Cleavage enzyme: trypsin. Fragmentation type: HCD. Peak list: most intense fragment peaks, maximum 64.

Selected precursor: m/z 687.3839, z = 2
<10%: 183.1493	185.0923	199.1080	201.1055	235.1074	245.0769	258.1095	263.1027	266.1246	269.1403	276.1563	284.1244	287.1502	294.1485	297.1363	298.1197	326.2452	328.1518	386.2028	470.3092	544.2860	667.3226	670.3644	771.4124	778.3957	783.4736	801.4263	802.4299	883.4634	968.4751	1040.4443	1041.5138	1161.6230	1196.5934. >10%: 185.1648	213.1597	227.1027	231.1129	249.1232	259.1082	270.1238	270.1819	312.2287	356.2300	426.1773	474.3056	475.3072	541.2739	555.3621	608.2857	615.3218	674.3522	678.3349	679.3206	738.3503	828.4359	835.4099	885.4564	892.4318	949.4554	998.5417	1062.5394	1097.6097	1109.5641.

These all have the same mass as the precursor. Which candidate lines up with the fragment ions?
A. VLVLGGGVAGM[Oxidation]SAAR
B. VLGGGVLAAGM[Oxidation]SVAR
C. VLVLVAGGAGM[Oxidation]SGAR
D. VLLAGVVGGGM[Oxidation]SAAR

A, that is, VLVLGGGVAGM[Oxidation]SAAR. b and y ions matched: 9 for A, 4 for B, 5 for C and 4 for D.

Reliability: 0.99
Marked peaks: 185.1648 a2 | 213.1597 b2 | 270.1819 int(VLG) | 312.2287 b3 | 326.2452 int(LVL) | 544.2860 y6-CH4SO | 608.2857 y6 | 615.3218 y7-CH4SO | 679.3206 y7 | 771.4124 y9-CH4SO | 778.3957 y8 | 828.4359 y10-CH4SO | 835.4099 y9 | 885.4564 y11-CH4SO | 892.4318 y10 | 949.4554 y11 | 998.5417 y12-CH4SO | 1062.5394 y12 | 1097.6097 y13-CH4SO